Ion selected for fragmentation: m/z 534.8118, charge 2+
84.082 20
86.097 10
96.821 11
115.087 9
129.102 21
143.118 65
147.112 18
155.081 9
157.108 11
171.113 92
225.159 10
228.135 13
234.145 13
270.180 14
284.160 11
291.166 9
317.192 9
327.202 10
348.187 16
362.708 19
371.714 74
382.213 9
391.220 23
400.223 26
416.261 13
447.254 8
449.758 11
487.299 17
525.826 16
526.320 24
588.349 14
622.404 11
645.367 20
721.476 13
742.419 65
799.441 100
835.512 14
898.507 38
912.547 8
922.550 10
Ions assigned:
317.192: y3 +AAR
416.261: y4 +V
487.299: y5 +A
588.349: y6 +T
645.367: y7 +G
742.419: y8 +P
371.714: y8 2+
799.441: y9 +G
400.223: y9 2+
898.507: y10 +V
449.758: y10 2+
171.113: b2 +AV
270.180: b3 +V
327.202: b4 +G
157.108: y1-H2O
362.708: y8-H2O 2+
391.220: y9-H2O 2+
143.118: a2
155.081: int(GP)
Hits:
1) AVVGPGTAVAAR, 0.99
Molecular formula: C46H81N15O14; Calculated mass: 1067.6087 Da; Share of listed intensity explained: 70%; Backbone bonds with an ion: 8 of 11; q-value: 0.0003
Probably mixed in: RPLAAIVGGSK (2+, m/z 534.83): y1 147.112, y2 234.145, y3 291.166, y4 348.187, y5 447.254, b6 622.404, b9 835.512, y10 912.547, b10 922.550

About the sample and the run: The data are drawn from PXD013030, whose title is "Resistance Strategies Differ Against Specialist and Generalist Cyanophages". Sample conditions: organism: Synechococcus; treatment: uninfected. Digestion: trypsin. Instrument = Q Exactive; fragmentation = HCD.